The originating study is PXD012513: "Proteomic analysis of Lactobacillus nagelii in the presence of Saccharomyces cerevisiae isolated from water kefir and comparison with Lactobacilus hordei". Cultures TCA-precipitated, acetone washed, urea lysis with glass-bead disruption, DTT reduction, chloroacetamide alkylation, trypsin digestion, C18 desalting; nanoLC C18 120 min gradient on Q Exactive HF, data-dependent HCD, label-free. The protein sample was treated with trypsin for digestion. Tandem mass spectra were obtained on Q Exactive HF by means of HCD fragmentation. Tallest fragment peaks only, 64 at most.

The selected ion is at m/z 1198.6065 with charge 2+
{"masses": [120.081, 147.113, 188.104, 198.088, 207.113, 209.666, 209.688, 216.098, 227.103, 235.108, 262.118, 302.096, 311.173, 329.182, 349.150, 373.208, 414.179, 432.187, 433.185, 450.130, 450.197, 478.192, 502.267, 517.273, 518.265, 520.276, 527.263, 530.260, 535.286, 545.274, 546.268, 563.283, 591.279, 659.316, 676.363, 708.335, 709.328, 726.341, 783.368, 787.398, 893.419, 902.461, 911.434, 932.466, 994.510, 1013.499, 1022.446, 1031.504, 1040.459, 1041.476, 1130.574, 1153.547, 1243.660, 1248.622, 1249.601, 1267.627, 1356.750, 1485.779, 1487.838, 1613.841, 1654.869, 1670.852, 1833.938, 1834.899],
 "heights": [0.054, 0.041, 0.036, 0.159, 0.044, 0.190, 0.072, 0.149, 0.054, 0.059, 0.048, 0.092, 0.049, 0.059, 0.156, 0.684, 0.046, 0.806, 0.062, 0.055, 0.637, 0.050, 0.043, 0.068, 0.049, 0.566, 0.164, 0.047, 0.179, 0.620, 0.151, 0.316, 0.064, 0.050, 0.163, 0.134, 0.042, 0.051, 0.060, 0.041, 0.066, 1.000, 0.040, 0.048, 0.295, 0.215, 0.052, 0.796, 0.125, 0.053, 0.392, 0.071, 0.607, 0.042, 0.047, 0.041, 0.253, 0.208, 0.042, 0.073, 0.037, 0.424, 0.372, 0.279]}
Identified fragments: y1 +K = 147.113; y3 +PE = 373.208; y4 +F = 520.276; y6 +GV = 676.363; y8 +PE = 902.461; y9 +E = 1031.504; y10 +V = 1130.574; y11 +L = 1243.660; y12 +I = 1356.750; y13 +E = 1485.779; y14 +Q = 1613.841; y15 +G = 1670.852; y16 +Y = 1833.938; b2 +SF = 235.108; b3 +N = 349.150; b4 +T = 450.197; b5 +I = 563.283; b6 +Y = 726.341; b7 +G = 783.368; b8 +Q = 911.434; b9 +E = 1040.459; b10 +I = 1153.547; y4-H2O = 502.267; y7-H2O = 787.398; y9-H2O = 1013.499; b4-H2O = 432.187; b5-H2O = 545.274; b6-H2O = 708.335; b6-NH3 = 709.328; b8-H2O = 893.419; b9-H2O = 1022.446; b11-H2O = 1248.622; b11-NH3 = 1249.601; a2 = 207.113; a5 = 535.286; int. NT-CO = 188.104; int. NT-H2O = 198.088; int. NT = 216.098; int. EP = 227.103; int. FN = 262.118; int. NTI-H2O = 311.173; int. NTI = 329.182; int. YGQE = 478.192; int. PEGVF = 530.260; immonium F = 120.081
Possible peptides:
1. SFNTIYGQEILVEPEGVFPEK 0.99
Modified residues: none
Molecular formula: C111H166N24O35
Monoisotopic mass: 2395.1947 Da
Precursor mass error: +1.5 ppm
Explained intensity: 84%
Backbone bonds with an ion: 16 of 20
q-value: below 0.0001
Measured neutral mass: 2395.198 Da